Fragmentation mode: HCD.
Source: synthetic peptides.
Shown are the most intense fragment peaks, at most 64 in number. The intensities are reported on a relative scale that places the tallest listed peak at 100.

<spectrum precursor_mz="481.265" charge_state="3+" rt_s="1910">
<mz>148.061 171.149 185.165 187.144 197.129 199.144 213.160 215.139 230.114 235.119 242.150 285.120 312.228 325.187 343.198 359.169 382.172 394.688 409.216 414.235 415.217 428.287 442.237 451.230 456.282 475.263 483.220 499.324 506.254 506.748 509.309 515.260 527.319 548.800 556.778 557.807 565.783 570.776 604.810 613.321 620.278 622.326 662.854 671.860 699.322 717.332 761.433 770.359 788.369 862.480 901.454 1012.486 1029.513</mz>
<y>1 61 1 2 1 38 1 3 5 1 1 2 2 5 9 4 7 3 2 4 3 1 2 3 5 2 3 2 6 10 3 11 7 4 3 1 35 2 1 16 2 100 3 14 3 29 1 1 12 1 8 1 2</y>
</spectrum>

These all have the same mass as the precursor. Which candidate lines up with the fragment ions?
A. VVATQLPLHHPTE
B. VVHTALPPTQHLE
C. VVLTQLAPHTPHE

The answer is VVLTQLAPHTPHE, option C.

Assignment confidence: secure
Fragment assignments:
mz,ion
148.061,y1
285.120,y2
382.172,y3
483.220,y4
620.278,y5
717.332,y6
359.169,y6++
788.369,y7
394.688,y7++
901.454,y8
451.230,y8++
1029.513,y9
515.260,y9++
565.783,y10++
622.326,y11++
415.217,y11+++
671.860,y12++
199.144,b2
312.228,b3
699.322,y6-H2O
770.359,y7-H2O
1012.486,y9-NH3
506.254,y9-H2O++
506.748,y9-NH3++
556.778,y10-H2O++
613.321,y11-H2O++
662.854,y12-H2O++
171.149,a2
475.263,prec-H2O+++
185.165,internal VL-CO
187.144,internal LT-CO
197.129,internal LT-H2O
213.160,internal VL
215.139,internal LT
230.114,internal TQ
235.119,internal PH
242.150,internal QL
325.187,internal LTQ-H2O
343.198,internal LTQ
414.235,internal TQLA
456.282,internal LTQL